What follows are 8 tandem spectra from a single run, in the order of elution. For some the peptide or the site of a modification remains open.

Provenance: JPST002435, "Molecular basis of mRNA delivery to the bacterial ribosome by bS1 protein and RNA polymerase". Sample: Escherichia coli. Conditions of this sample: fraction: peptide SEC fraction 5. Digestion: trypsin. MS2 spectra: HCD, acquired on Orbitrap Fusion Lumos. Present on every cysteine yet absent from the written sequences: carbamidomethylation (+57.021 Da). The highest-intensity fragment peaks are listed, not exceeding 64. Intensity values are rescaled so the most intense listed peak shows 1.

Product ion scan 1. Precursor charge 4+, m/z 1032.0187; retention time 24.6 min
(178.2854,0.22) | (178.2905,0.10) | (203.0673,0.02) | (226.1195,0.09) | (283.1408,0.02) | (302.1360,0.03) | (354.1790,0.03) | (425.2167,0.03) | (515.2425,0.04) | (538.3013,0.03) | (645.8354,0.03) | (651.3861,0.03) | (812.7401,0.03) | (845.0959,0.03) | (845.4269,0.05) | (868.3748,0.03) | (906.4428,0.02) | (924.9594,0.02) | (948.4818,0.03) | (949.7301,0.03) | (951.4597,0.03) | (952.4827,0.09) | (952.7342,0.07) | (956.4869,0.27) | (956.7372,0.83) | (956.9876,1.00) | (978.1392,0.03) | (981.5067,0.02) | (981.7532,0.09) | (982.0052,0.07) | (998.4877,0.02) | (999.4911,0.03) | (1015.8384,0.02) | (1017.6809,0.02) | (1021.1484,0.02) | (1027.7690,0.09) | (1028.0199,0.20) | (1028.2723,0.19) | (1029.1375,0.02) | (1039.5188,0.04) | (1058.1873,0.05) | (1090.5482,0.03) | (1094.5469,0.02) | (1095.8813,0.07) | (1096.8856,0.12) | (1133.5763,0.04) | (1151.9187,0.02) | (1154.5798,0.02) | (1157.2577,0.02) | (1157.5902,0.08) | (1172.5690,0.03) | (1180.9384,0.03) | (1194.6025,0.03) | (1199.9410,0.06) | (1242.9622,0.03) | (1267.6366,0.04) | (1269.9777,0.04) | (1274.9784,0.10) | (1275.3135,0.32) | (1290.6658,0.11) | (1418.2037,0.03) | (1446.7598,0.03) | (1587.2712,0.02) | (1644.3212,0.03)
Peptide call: SDVPQGAAILGAISGAHHVHQMAEHYGVPVILHTDHCAK isolated at M+1
Estimated confidence: 70%
Lower-ranked matches: SDVPQGAAILGAISGAHHVHQ[Deamidated]MAEHYGVPVILHTDHCAK (15%)
Protein: Fructose-bisphosphate aldolase class 2 (fbaA, P0AB72) | Protein's organism: Escherichia coli | Neutral mass: 4124.046 Da (M+1 peak)
Interpreted peaks for the leading candidate: 203.0673 b(2), 302.1360 b(3), 515.2425 y(4), 645.8354 y(11)(2+), 868.3748 y(7), 956.4869 y(36)(4+), 956.7372 y(36)(4+) iso1, 956.9876 y(36)(4+) iso2, 1058.1873 y(29)(3+), 1094.5469 y(9), 1095.8813 y(30)(3+), 1133.5763 y(31)(3+), 1157.2577 y(32)(3+), 1157.5902 y(32)(3+) iso1, 1180.9384 y(33)(3+), 1199.9410 y(34)(3+), 1274.9784 y(36)(3+), 1275.3135 y(36)(3+) iso1, 1290.6658 y(11), 1446.7598 y(13)

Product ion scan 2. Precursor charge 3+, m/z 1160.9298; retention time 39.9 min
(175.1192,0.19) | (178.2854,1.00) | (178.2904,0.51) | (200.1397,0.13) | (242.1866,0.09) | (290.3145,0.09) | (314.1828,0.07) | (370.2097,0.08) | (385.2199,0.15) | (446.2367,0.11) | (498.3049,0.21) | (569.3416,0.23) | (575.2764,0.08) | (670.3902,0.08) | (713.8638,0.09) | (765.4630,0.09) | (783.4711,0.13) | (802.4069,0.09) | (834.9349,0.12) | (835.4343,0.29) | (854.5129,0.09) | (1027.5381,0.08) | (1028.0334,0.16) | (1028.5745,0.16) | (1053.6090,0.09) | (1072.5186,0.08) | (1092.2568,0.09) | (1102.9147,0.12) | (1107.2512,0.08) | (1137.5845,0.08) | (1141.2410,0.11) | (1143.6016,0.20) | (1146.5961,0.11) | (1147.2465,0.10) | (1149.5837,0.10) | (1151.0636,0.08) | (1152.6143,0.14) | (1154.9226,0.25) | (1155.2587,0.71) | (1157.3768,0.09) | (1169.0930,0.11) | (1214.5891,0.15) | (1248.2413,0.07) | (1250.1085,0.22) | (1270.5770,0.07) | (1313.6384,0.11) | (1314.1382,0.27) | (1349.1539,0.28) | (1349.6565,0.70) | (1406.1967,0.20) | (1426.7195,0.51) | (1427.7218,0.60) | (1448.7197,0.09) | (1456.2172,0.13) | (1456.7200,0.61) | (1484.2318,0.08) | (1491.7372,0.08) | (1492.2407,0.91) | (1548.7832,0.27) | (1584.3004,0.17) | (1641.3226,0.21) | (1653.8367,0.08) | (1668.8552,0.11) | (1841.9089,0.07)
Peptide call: AKNALATIAQAQ[Deamidated]EESLGDNKPADDLLNLEGVDR
Estimated confidence: 50%
Lower-ranked matches: AKNALATIAQAQEESLGDN[Deamidated]KPADDLLNLEGVDR (20%)
Neutral mass: 3479.768 Da
Interpreted peaks for the leading candidate: 175.1192 y(1), 200.1397 b(2), 314.1828 b(3), 370.2097 NALA internal, 385.2199 b(4), 446.2367 y(4), 498.3049 b(5), 569.3416 b(6), 575.2764 y(5), 670.3902 b(7), 713.8638 y(13)(2+), 765.4630 b(8)-H2O, 783.4711 b(8), 802.4069 y(7), 834.9349 y(15)(2+), 854.5129 b(9), 1028.0334 b(20)(2+), 1028.5745 y(9), 1053.6090 b(11), 1143.6016 y(10), 1154.9226 precursor-H2O(3+), 1155.2587 precursor-NH3(3+), 1214.5891 y(22)(2+), 1250.1085 y(23)(2+), 1314.1382 y(24)(2+), 1349.6565 y(25)(2+), 1406.1967 y(26)(2+), 1426.7195 y(13), 1427.7218 y(13) iso1, 1456.7200 y(27)(2+), 1492.2407 y(28)(2+), 1548.7832 y(29)(2+), 1584.3004 y(30)(2+), 1641.3226 y(31)(2+), 1653.8367 b(32)(2+), 1668.8552 y(15)

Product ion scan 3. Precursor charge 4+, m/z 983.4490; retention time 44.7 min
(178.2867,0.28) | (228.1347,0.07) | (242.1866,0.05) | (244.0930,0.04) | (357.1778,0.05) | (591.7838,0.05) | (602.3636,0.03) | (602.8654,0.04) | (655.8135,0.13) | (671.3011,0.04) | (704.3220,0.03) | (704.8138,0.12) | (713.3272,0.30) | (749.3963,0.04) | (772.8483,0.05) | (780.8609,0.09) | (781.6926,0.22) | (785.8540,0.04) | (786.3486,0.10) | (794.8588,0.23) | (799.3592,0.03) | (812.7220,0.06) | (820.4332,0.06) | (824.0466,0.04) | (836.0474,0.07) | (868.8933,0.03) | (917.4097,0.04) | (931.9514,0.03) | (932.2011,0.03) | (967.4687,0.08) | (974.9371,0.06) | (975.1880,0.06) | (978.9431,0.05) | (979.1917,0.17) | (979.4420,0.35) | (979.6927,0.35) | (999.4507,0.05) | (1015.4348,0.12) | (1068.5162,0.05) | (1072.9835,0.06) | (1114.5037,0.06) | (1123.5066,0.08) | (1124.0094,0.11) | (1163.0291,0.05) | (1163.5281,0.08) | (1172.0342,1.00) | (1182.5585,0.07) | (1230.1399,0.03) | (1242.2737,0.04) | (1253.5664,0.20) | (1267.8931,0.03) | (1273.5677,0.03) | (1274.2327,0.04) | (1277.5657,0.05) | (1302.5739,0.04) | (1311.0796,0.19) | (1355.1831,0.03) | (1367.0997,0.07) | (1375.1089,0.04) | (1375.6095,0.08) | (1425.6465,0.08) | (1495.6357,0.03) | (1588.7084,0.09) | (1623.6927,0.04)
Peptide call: INELAHAAM[Oxidation]TNQDYPTFNFLQW[Dioxidation]YVSEQHEEEK
Estimated confidence: 90%
Monoisotopic mass: 3929.7479 Da | Intensity explained: 82% | Backbone bonds with an ion: 21 of 31 | Protein: Bacterial non-heme ferritin (ftnA, P0A9A0) | Protein's organism: Escherichia coli | Neutral mass: 3929.767 Da
Interpreted peaks: 228.1347 b(2), 244.0930 NE internal, 357.1778 b(3), 591.7838 b(11)(2+), 655.8135 b(12)(2+), 671.3011 y(5), 704.3220 b(13)-H2O(2+), 704.8138 b(13)-NH3(2+), 713.3272 b(13)(2+), 749.3963 b(7), 781.6926 y(18)(3+), 785.8540 b(14)-H2O(2+), 786.3486 b(14)-NH3(2+), 794.8588 b(14)(2+), 799.3592 y(6), 820.4332 b(8), 836.0474 y(19)(3+), 868.8933 y(13)(2+), 967.4687 b(9), 978.9431 precursor-H2O(4+), 979.1917 precursor-NH3(4+), 979.4420 precursor-NH3(4+) iso1, 979.6927 precursor-NH3(4+) iso2, 999.4507 y(15)(2+), 1015.4348 y(8), 1068.5162 b(10), 1072.9835 y(16)(2+), 1114.5037 y(9), 1123.5066 y(17)(2+), 1124.0094 y(17)(2+) iso1, 1163.0291 y(18)-H2O(2+), 1163.5281 y(18)-NH3(2+), 1172.0342 y(18)(2+), 1182.5585 b(11), 1253.5664 y(19)(2+), 1277.5657 y(10), 1302.5739 y(20)-NH3(2+), 1311.0796 y(20)(2+), 1375.1089 y(21)(2+), 1375.6095 y(21)(2+) iso1, 1425.6465 b(13), 1495.6357 y(11), 1588.7084 b(14), 1623.6927 y(12)

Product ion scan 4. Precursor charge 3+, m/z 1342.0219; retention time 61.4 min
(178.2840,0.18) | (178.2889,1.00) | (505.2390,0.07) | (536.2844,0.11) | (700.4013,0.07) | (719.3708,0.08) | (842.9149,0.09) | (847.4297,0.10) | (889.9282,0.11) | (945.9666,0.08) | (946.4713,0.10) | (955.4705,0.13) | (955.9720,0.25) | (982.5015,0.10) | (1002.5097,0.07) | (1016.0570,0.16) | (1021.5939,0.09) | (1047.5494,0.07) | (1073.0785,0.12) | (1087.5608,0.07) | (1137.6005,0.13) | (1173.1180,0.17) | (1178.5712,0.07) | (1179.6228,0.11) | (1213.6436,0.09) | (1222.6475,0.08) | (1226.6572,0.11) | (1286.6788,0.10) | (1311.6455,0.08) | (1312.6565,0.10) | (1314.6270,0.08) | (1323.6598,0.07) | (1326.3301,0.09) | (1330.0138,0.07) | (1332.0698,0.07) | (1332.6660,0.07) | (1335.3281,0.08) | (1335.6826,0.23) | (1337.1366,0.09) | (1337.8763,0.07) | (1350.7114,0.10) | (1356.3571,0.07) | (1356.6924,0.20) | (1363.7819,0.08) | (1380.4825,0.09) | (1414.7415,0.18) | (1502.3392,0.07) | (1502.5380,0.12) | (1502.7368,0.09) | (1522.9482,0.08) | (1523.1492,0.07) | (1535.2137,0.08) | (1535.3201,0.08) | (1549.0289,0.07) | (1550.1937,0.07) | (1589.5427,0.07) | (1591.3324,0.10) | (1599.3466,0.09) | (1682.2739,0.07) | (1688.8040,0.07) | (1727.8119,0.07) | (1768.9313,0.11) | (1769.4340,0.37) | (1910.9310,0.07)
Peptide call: Q[Deamidated]AADTPEIQQLQQQVAENPEDAALATQLALQLHQVGR
Estimated confidence: 65%
Lower-ranked matches: QAADTPEIQQLQQQVAENPEDAALATQLALQLHQVGR isolated at M+1 (25%)
Protein: Chaperedoxin (cnoX, P77395) | Protein's organism: Escherichia coli | Neutral mass: 4023.044 Da
Interpreted peaks for the leading candidate: 1016.0570 y(19)(2+), 1021.5939 y(9), 1073.0785 y(20)(2+), 1137.6005 y(21)(2+), 1173.1180 y(22)(2+), 1178.5712 b(11)-H2O, 1213.6436 y(23)-H2O(2+), 1222.6475 y(23)(2+), 1286.6788 y(24)(2+), 1350.7114 y(25)(2+), 1363.7819 y(12), 1414.7415 y(26)(2+), 1535.3201 y(28)(2+), 1599.3466 y(29)(2+), 1768.9313 y(32)(2+), 1769.4340 y(32)(2+) iso1

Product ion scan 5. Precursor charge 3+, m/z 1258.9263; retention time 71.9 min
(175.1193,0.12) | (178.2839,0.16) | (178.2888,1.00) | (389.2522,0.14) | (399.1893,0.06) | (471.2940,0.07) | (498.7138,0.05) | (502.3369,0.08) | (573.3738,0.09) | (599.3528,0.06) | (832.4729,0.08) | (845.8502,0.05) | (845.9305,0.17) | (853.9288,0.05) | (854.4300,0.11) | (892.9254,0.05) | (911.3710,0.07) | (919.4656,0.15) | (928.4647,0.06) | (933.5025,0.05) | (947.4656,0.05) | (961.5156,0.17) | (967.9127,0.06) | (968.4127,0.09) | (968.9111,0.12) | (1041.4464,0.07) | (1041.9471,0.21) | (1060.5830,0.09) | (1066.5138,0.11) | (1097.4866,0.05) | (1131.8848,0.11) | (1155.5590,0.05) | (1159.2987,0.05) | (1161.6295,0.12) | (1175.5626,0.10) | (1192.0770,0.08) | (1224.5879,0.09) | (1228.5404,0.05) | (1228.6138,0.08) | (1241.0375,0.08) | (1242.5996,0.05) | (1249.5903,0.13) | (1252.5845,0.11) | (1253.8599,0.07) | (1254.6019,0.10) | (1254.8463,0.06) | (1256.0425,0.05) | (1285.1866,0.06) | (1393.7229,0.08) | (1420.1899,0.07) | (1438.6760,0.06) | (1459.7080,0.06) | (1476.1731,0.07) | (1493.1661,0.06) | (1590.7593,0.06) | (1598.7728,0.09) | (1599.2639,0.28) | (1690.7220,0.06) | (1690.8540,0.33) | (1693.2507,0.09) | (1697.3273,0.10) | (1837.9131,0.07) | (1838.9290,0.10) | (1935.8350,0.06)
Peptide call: GVM[Oxidation]VLDDEDRENEGDMIFPAETMTVEQMALTIR isolated at M+3
Estimated confidence: 75%
Lower-ranked matches: GVMVLDDEDRENEGDM[Oxidation]IFPAETMTVEQMALTIR isolated at M+3 (15%)
Protein: 3,4-dihydroxy-2-butanone 4-phosphate synthase (ribB, P0A7J1) | Protein's organism: Escherichia coli | Neutral mass: 3773.757 Da (M+3 peak)
Interpreted peaks for the leading candidate: 175.1193 y(1), 389.2522 y(3), 399.1893 PAET internal, 502.3369 y(4), 573.3738 y(5), 832.4729 y(7), 845.8502 b(15)(2+), 845.9305 y(15)(2+), 911.3710 b(16)(2+), 919.4656 y(16)(2+), 961.5156 y(8), 967.9127 b(17)(2+), 968.4127 b(17)(2+) iso1, 968.9111 b(17)(2+) iso2, 1041.4464 b(18)(2+), 1041.9471 b(18)(2+) iso1, 1060.5830 y(9), 1161.6295 y(10), 1192.0770 y(21)(2+), 1393.7229 y(12), 1690.8540 y(15), 1837.9131 y(16), 1838.9290 y(16) iso1

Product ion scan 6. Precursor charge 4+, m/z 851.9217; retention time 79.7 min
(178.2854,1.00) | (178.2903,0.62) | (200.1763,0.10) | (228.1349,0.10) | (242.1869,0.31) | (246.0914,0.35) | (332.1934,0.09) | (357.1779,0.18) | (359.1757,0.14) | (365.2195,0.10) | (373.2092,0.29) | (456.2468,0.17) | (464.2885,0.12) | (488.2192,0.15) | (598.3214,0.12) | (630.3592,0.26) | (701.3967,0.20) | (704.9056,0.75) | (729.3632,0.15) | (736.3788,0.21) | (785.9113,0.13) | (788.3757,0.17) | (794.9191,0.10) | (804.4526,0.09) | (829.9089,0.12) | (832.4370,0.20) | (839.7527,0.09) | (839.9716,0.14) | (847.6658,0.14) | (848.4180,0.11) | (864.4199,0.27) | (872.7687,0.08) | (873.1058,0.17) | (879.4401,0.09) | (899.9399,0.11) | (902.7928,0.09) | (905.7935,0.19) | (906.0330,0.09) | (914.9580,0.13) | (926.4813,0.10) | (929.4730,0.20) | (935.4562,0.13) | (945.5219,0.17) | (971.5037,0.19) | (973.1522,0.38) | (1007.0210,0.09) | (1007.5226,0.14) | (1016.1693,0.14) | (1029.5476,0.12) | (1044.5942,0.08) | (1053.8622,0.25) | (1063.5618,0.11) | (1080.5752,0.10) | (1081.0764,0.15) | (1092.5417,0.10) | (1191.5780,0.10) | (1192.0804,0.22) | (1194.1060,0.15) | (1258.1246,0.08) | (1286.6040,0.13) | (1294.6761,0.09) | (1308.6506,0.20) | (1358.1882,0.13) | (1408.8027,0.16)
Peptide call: MNLEMAVTEEMLAIAVE[Methyl]TKPHFCCLVPEK
Estimated confidence: 70%
Lower-ranked matches: MNLEMAVTEEMLAIAVETK[Methyl]PHFCCLVPEK (15%)
Protein: Pyridoxine 5'-phosphate synthase (pdxJ, P0A795) | Protein's organism: Escherichia coli | Neutral mass: 3403.658 Da
Interpreted peaks for the leading candidate: 246.0914 b(2), 357.1779 NLE internal, 359.1757 b(3), 373.2092 y(3), 488.2192 b(4), 829.9089 y(13)(2+), 847.6658 precursor-NH3(4+), 872.7687 y(22)(3+), 873.1058 y(22)(3+) iso1, 879.4401 y(14)(2+), 905.7935 y(23)(3+), 914.9580 y(15)(2+), 929.4730 y(24)(3+), 971.5037 y(16)(2+), 973.1522 y(25)(3+), 1007.0210 y(17)(2+), 1007.5226 y(17)(2+) iso1, 1016.1693 y(26)(3+), 1053.8622 y(27)(3+), 1063.5618 y(18)(2+), 1258.1246 y(21)(2+), 1286.6040 y(10), 1308.6506 y(22)(2+), 1358.1882 y(23)(2+)

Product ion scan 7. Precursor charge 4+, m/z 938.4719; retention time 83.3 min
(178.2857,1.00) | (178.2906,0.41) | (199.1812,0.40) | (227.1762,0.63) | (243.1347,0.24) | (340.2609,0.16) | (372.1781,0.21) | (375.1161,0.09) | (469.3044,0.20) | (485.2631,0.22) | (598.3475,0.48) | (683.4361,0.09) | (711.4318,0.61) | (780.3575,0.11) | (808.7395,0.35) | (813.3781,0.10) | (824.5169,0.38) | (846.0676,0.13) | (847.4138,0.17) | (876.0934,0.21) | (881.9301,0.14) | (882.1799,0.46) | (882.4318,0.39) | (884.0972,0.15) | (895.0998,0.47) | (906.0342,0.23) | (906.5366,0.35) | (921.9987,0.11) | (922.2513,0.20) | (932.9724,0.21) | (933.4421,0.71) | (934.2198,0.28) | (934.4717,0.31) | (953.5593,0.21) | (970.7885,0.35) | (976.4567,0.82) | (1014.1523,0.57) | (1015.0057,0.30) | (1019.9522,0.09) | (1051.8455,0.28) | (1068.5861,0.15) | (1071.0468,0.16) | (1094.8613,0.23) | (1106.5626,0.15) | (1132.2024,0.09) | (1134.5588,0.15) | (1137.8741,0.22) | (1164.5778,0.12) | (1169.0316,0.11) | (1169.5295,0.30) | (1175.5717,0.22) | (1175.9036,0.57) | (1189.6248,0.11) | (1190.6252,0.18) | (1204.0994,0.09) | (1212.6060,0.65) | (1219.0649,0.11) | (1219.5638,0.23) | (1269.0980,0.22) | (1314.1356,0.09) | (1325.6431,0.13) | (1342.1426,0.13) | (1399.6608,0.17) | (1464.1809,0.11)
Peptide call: no confident match
Neutral mass: 3749.858 Da

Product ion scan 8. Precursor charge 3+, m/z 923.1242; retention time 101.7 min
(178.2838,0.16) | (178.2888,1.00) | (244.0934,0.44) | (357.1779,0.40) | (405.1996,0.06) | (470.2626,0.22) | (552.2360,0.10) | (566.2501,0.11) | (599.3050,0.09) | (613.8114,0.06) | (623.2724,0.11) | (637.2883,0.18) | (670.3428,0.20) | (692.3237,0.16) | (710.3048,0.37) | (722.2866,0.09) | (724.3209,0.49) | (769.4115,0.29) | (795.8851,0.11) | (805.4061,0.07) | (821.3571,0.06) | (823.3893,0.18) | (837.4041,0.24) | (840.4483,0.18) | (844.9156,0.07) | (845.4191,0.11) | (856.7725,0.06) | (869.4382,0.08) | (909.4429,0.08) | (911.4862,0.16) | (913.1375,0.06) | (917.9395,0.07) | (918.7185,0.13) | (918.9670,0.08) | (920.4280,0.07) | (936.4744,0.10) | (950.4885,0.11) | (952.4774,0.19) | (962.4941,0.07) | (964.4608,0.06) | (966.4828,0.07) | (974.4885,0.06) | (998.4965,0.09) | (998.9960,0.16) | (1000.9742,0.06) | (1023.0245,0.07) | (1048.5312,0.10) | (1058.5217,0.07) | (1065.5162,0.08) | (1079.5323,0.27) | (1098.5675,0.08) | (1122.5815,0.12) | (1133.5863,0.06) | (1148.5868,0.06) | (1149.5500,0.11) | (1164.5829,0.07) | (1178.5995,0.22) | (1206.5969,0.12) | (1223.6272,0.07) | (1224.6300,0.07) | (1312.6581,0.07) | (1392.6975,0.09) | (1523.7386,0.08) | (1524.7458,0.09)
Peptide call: DQIIEAVAAM[Oxidation]SVMDVVELISTMEEK
Estimated confidence: 75%
Neutral mass: 2766.351 Da
Interpreted peaks: 244.0934 b(2), 357.1779 b(3), 405.1996 y(3), 470.2626 b(4), 599.3050 b(5), 637.2883 y(5), 670.3428 b(6), 724.3209 y(6), 769.4115 b(7), 837.4041 y(7), 840.4483 b(8), 911.4862 b(9), 920.4280 y(16)-NH3(2+), 950.4885 y(8), 964.4608 y(17)(2+), 1058.5217 b(10), 1079.5323 y(9), 1149.5500 y(21)(2+), 1178.5995 y(10), 1392.6975 y(12), 1523.7386 y(13), 1524.7458 y(13) iso1